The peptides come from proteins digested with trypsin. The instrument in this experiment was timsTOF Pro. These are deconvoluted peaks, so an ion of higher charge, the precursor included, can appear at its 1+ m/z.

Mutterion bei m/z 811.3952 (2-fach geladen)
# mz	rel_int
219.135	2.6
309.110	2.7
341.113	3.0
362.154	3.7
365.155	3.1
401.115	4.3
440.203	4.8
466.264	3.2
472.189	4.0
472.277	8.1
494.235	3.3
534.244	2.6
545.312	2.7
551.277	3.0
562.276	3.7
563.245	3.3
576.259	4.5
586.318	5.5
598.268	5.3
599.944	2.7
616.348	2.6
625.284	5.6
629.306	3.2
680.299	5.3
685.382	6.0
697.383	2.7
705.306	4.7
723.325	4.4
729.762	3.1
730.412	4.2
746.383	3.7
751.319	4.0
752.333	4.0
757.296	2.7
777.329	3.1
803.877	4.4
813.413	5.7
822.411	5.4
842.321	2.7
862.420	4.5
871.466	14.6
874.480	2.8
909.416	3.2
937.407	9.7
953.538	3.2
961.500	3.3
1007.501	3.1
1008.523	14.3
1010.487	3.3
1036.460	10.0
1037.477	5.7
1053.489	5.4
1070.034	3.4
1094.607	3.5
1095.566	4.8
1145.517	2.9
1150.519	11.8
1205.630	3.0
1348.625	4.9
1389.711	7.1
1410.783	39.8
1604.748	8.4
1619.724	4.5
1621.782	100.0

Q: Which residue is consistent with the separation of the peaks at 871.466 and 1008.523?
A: The gap amounts to 137.057; the matching residue is histidine (H) at residue mass 137.059.

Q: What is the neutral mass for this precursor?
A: That works out to 1620.776 Da: (m/z − 1.00728) × 2.

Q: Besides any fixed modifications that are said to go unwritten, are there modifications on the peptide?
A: No reportable modification.

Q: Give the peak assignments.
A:
362.15 → b3-H2O
472.28 → y4
586.32 → y5
680.30 → b11-NH3++
685.38 → y6
723.33 → a6
751.32 → b6
871.47 → y7
937.41 → b7
1008.52 → y8
1036.46 → b8
1095.57 → y9
1150.52 → b9
1389.71 → y11
1621.78 → p

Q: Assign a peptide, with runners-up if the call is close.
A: MTFFSHWVNPEVK
Match probability: 0.99
Competing matches: none found

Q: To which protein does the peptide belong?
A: Protein SPATA31F3 (Spata31f3, Q80YD3), residues 303 to 315.

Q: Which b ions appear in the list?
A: b6, b7, b8 and b9.

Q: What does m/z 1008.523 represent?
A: The peak at m/z 1008.523 is the ion y8, which here means the last 8 residues (HWVNPEVK), charge 1+.

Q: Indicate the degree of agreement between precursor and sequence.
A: We calculate m/z 811.3952, so the error is 0.0 ppm.